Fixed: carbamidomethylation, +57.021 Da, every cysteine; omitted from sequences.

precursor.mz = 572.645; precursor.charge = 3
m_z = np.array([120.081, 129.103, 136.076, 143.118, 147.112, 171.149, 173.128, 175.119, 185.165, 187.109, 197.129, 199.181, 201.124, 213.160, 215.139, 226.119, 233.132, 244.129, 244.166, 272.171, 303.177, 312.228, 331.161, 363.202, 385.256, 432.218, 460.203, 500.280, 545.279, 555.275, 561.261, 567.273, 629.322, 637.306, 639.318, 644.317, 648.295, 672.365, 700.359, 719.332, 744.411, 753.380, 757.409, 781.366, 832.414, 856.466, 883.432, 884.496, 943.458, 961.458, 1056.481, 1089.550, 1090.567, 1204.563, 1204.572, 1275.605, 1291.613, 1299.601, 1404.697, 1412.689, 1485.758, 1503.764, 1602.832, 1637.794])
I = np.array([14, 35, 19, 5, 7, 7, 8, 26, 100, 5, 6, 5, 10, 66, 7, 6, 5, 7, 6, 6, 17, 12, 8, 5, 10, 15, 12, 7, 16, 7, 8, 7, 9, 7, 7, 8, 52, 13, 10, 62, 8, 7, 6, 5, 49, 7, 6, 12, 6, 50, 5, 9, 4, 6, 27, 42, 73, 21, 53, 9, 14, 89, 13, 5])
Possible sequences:
- LVVLSDKELASEEQR (almost certain, 99%)
PTMs: none; Calculated monoisotopic mass: 1714.9101 Da; Matched intensity: 69%; Bonds covered: 14 of 14; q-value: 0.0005; Observed mass: 1714.913 Da; Residues the ladder does not order: none
Assignments: internal-LS-CO at 173.128, y1 at 175.119, a2 at 185.165, internal-LS at 201.124, b2 at 213.160, internal-DK at 244.129, y2 at 303.177, b3 at 312.228, internal-SDK at 331.161, y3 at 432.218, internal-SDKE at 460.203, y9^2+ at 545.279, y4 at 561.261, y11-H2O^2+ at 637.306, y5 at 648.295, y6 at 719.332, y7 at 832.414, y8 at 961.458, y9 at 1089.550, y10 at 1204.572, y11 at 1291.613, y12 at 1404.697, y13-H2O at 1485.758, y13 at 1503.764, y14 at 1602.832

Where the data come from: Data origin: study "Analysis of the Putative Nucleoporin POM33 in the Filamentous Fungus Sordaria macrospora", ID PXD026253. Species of origin: Sordaria macrospora. Experimental condition: material: mycelium; medium: biomalt maize medium (BMM), liquid; time: 3 days growth; extract: anti-TagRFP-T pulldown, in-gel tryptic digest. Digestion protease: trypsin. Instrument = Q Exactive HF. These are deconvoluted peaks, so an ion of higher charge, the precursor included, can appear at its 1+ m/z.